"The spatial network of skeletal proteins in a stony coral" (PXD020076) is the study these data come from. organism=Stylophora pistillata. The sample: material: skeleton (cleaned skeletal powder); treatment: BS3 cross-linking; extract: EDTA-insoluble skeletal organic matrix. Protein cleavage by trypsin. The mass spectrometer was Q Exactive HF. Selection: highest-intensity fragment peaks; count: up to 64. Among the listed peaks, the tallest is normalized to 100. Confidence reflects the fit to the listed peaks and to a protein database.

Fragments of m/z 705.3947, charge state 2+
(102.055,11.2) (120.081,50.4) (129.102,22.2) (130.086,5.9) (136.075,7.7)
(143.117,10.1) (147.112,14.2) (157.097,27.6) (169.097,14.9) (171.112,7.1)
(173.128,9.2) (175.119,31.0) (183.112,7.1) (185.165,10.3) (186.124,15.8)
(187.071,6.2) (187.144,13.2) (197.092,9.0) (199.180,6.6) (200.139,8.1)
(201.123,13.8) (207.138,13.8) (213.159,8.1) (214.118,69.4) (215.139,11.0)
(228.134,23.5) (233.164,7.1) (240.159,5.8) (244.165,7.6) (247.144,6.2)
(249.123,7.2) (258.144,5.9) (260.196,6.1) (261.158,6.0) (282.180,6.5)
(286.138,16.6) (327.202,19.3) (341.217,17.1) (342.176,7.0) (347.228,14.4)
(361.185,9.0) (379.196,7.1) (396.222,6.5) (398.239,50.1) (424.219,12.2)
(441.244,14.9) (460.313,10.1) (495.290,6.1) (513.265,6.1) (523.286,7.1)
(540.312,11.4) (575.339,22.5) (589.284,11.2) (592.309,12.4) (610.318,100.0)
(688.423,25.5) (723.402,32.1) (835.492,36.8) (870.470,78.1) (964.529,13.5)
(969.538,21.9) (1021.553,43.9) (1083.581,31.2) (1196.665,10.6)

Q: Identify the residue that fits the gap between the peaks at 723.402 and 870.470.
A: Taking the difference yields 147.068, in agreement with phenylalanine (F), residue mass 147.068.

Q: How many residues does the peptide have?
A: It has 13 residues.

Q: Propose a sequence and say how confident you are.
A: VNLNVFLPDGPPK
Reliability: 99%
Next best: none close

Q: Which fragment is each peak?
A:
ion	m/z
Imm-F	120.081
y(1)-18	129.102
y(1)-17	130.086
y(1)	147.112
a(2)	186.124
b(2)-17	197.092
internal-NL-28	200.139
b(2)	214.118
internal-NL	228.134
internal-FL-28	233.164
y(2)	244.165
internal-VF	247.144
internal-FL	261.158
b(3)	327.202
y(3)	341.217
internal-NLN	342.176
internal-NVF	361.185
y(4)	398.239
b(4)-17	424.219
b(4)	441.244
y(5)	513.265
b(5)-17	523.286
b(5)	540.312
y(6)-18	592.309
y(6)	610.318
y(7)	723.402
y(8)	870.470
y(9)	969.538
y(10)	1083.581
y(11)	1196.665

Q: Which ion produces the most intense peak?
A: The ion at m/z 610.318 is y(6), corresponding to the last 6 residues (PDGPPK), charge 1+.

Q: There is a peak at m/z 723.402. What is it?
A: You are looking at y(7) at m/z 723.402, which corresponds to the last 7 residues (LPDGPPK), charge 1+.

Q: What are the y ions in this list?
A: y1, y2, y3, y4, y5, y6, y7, y8, y9, y10 and y11.

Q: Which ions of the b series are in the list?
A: b2, b3, b4 and b5.